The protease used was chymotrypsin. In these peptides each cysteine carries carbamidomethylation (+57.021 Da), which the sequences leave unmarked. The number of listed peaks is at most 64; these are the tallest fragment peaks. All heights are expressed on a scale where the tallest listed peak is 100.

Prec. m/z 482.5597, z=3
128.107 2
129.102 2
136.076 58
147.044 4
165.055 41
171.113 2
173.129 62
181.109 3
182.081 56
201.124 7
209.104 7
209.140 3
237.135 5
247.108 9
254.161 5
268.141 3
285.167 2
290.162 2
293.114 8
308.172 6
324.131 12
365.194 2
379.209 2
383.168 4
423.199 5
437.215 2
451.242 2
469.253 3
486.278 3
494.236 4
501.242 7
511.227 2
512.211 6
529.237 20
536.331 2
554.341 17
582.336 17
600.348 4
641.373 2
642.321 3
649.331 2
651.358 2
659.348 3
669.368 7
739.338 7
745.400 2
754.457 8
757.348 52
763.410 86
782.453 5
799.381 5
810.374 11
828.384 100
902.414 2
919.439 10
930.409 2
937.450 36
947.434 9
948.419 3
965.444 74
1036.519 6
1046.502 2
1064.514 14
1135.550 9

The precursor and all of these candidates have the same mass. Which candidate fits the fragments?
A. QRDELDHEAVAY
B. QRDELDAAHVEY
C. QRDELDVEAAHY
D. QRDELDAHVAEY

Final answer: D, QRDELDAHVAEY. Per candidate, the matched b and y ions number 5 for A, 7 for B, 5 for C and 9 for D.

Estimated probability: 99%
Fragment matches: imm. Y 136.076, internal VA 171.113, internal AH-CO 181.109, y1 182.081, internal AH 209.104, internal HV-CO 209.140, internal HV 237.135, b2-NH3 268.141, b2 285.167, y2-H2O 293.114, internal AHV 308.172, internal DAH 324.131, internal AHVA 379.209, b3-NH3 383.168, internal DAHV 423.199, internal LDAH 437.215, a4 501.242, b4-H2O 511.227, b4-NH3 512.211, b4 529.237, b5 642.321, b6-H2O 739.338, b6 757.348, b7-H2O 810.374, b7 828.384, a8 937.450, b8-H2O 947.434, b8-NH3 948.419, b8 965.444, a9 1036.519, b9-H2O 1046.502, b9 1064.514, b10 1135.550